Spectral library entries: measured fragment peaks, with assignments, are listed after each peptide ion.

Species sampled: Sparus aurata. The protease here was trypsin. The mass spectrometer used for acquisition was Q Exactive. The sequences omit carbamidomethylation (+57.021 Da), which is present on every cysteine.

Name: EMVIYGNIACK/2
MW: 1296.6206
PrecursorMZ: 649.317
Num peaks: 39
90.773 13
92.486 31
102.055 18 a1+
110.559 18
123.688 15
129.102 28 y1-H2O+
136.075 56 Imm-Y
136.302 13
147.112 22 y1+
151.616 14
167.081 27
176.545 14
185.092 51
196.553 24
212.438 13
233.095 78 a2+
243.079 17 b2-H2O+
261.090 100 b2+
266.480 15
307.142 57 y2+
339.572 14
342.148 41 b3-H2O+
350.058 14
360.158 27 b3+
378.180 39 y3+
385.530 15
391.994 17
437.521 14
442.260 18
448.219 21 internal IYGN
491.262 20 y4+
553.248 17
574.135 16
662.325 65 y6+
725.893 16
817.767 18
825.388 79 y7+
938.473 55 y8+
1203.741 16
Certainty: 0.99

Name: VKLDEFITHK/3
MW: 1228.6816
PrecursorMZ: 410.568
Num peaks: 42
86.097 93 Imm-L/I
89.010 8
110.072 43 Imm-H
110.561 10
111.275 9
120.081 73 Imm-F
126.606 7
129.102 100 y1-H2O+
136.075 10
147.113 9 y1+
147.816 7
147.932 10
152.724 7
156.077 15
166.279 9
176.285 9
223.022 8
229.118 15 internal LD
239.113 33 internal TH
249.408 10
251.487 8
257.124 10
266.161 17 y2-H2O+
283.036 10
284.171 13 y2+
313.264 10 a3+
317.414 8
385.219 28 y3+
419.104 8
427.820 9
442.252 11
486.253 11 internal KLDE
498.303 15 y4+
499.305 16
592.101 9
645.366 9 y5+
727.213 9
744.950 9
786.248 8
1002.528 10 y8+
1087.023 10
1109.466 9
Certainty: 0.99